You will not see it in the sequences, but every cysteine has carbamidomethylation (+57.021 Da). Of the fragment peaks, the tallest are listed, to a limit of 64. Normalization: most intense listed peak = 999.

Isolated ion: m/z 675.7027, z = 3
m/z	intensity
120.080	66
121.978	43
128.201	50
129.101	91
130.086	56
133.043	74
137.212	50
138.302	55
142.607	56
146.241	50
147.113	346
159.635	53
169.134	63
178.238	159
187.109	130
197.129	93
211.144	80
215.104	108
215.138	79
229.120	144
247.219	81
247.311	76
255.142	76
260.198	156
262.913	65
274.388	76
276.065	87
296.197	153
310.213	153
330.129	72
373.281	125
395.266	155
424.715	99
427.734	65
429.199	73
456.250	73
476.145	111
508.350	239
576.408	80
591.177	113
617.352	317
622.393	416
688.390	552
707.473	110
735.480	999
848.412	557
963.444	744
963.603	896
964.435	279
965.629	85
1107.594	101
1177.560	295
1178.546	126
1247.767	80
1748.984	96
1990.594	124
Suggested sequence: LPVVVGGLLDVDCAEDIIK (confidence 0.99)
PTMs: only the fixed ones
Calculated monoisotopic mass: 2024.0864 Da
Share of listed intensity explained: 76%
Cleavages seen: 14 of 18
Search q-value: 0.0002
Order not shown by the fragments: L1-P2, E15-D16
Peak annotations: 735.480: b(8) | 963.603: b(10) | 963.444: y(8) | 848.412: y(7) | 688.390: y(6) | 622.393: b(7) | 147.113: y(1) | 617.352: y(5) | 1177.560: y(10) | 508.350: b(5) | 260.198: y(2) | 395.266: int. PVVV | 296.197: int. PVV | 310.213: b(3) | 229.120: int. LD | 187.109: int. DV-CO | 373.281: y(3) | 476.145: int. DCAE | 215.104: int. DV | 424.715: y(7)^2 | 197.129: int. PV | 129.101: y(1)-H2O | 276.065: int. DC | 211.144: b(2) | 133.043: imm. C(cam) | 429.199: int. AEDI | 330.129: int. DVD | 169.134: int. PV-CO | 130.086: y(1)-NH3

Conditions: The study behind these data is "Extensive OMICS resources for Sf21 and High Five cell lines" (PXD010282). The study covers Spodoptera frugiperda and Trichoplusia ni. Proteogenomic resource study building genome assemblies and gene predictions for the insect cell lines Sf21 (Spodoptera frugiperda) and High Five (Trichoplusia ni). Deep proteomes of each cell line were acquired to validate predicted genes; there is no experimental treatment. Sample details: strain: High Five; material: cells; extract: tryptic peptides, high pH reversed-phase prefractionated; method: MaxQuant Andromeda peak list, HCD FTMS. enzyme=trypsin. Note that fragments of known charge are reported as if singly charged.